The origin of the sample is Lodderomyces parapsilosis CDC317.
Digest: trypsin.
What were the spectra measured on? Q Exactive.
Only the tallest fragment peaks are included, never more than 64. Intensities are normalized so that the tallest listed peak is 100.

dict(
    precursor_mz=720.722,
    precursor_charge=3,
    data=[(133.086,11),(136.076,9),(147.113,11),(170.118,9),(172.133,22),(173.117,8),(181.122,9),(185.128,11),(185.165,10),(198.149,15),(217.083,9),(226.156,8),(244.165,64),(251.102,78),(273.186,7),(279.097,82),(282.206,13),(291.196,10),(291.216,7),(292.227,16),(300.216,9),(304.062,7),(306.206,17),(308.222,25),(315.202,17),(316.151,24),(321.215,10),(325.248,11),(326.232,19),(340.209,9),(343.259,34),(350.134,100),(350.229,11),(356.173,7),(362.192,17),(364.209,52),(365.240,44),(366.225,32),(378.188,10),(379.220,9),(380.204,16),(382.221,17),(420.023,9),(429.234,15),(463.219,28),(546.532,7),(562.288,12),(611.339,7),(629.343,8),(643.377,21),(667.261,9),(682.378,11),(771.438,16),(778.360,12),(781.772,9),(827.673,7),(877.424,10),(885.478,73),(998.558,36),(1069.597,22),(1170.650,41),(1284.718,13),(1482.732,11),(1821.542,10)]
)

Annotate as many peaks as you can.
- 147.113: y1 +K
- 244.165: y2 +P
- 315.202: y3 +A
- 643.377: y6 +SQL
- 771.438: y7 +Q
- 885.478: y8 +N
- 998.558: y9 +I
- 1069.597: y10 +A
- 1170.650: y11 +T
- 682.378: y19+++
- 279.097: b2 +DY
- 350.134: b3 +A
- 463.219: b4 +I
- 562.288: b5 +V
- 778.360: b7 +TD
- 877.424: b8 +V
- 226.156: y2-H2O
- 251.102: a2
- 185.128: int. AI
- 217.083: int. TD
- 316.151: int. VTD
- 429.234: int. IVTD
- 136.076: immonium Y

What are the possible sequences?
DYAIVTDVLTAINQSQLAPK (very strong)